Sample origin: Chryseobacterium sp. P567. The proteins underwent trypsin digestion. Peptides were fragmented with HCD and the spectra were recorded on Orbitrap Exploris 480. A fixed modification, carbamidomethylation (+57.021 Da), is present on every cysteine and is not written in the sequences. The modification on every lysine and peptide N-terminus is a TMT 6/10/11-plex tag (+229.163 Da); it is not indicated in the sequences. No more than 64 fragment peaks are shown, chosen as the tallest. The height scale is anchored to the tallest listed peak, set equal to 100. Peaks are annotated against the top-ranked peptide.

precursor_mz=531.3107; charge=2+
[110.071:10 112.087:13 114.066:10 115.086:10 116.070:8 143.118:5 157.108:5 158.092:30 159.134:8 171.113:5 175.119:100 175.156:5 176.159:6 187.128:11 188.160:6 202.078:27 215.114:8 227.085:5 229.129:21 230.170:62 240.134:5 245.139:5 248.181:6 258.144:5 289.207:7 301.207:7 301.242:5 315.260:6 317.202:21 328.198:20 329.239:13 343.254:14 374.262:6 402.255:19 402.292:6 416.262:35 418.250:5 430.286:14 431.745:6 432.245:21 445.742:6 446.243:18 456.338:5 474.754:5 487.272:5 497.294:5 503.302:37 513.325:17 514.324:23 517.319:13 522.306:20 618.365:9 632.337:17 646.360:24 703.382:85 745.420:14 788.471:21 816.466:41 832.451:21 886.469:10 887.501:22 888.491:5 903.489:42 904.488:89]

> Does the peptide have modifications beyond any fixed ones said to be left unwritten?
None.

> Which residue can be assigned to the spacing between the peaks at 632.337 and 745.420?
For a gap of 113.083, the match is leucine or isoleucine (L/I), with residue mass 113.084.

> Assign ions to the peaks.
175.119 = y_1; 416.262 = y_4; 632.337 = y_6; 745.420 = y_7; 317.202 = b_1; 430.286 = b_2; 517.319 = b_3; 646.360 = b_4; 703.382 = b_5; 816.466 = b_6; 887.501 = b_7; 157.108 = y_1-H2O; 158.092 = y_1-NH3; 229.129 = y_2-NH3; 289.207 = a_1; 402.292 = a_2; 618.365 = a_4; 788.471 = a_6; 522.306 = parent-H2O++; 143.118 = int. GL-CO; 171.113 = int. GL; 112.087 = imm(R-NH3); 230.170 = whole tag

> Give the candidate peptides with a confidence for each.
* SISEGLAR | 99%

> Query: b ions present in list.
b1, b2, b3, b4, b5, b6 and b7.

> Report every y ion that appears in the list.
y1, y4, y6 and y7.

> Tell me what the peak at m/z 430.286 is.
The ion b_2 accounts for m/z 430.286: the first 2 residues (SI), charge 1+.

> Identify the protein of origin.
Threonine--tRNA ligase (thrS, A0A1Z3W040, Chryseobacterium indologenes), residues 26 to 33; the same sequence is also encoded elsewhere (other genes: 1).